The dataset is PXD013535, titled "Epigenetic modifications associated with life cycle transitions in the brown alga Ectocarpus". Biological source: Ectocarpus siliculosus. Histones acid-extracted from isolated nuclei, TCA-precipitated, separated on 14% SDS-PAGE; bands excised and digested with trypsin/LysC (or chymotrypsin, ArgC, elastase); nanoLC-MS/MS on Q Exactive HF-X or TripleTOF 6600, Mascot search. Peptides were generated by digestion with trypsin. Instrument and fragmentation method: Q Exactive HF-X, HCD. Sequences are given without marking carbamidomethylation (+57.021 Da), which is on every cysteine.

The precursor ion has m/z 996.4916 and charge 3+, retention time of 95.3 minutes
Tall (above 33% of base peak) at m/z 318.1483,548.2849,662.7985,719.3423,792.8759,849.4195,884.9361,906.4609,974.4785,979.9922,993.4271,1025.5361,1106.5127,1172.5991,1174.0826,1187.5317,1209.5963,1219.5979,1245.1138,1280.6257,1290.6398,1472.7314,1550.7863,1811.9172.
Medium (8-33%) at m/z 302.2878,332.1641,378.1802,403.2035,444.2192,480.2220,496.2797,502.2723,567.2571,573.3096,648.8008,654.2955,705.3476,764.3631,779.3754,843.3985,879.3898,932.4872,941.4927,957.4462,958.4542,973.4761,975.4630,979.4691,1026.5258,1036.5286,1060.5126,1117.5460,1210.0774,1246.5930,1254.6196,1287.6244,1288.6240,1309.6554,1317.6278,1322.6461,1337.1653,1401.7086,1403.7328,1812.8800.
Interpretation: DLNHSYINTEHIFLALLNDTDGICAK
Assignment confidence: 0.99
PTMs: only the fixed ones; Molecular formula: C131H203N35O43S; Calculated mass: 2986.4495 Da; Precursor error: +1.2 ppm; Explained intensity: 44%; Cleavages seen: 17 of 25; Protein's organism: Ectocarpus siliculosus; Measured neutral mass: 2986.453 Da; Residues the ladder does not order: D1-H4, Y6-I7, T9-E10, G22-I23, C24-K26
Labelled peaks:
332.1641 y6 2+
378.1802 y3
480.2220 b4
548.2849 y5
567.2571 b5
654.2955 b11-NH3 2+
662.7985 b11 2+
719.3423 b12 2+
764.3631 y7
792.8759 b13 2+
843.3985 b7
849.4195 b14 2+
879.3898 y8
884.9361 b15 2+
957.4462 b8
958.4542 b8 iso1
993.4271 y9
1106.5127 y10
1187.5317 b10
1219.5979 y11
1254.6196 y22 2+
1290.6398 y12
1403.7328 y13
1550.7863 y14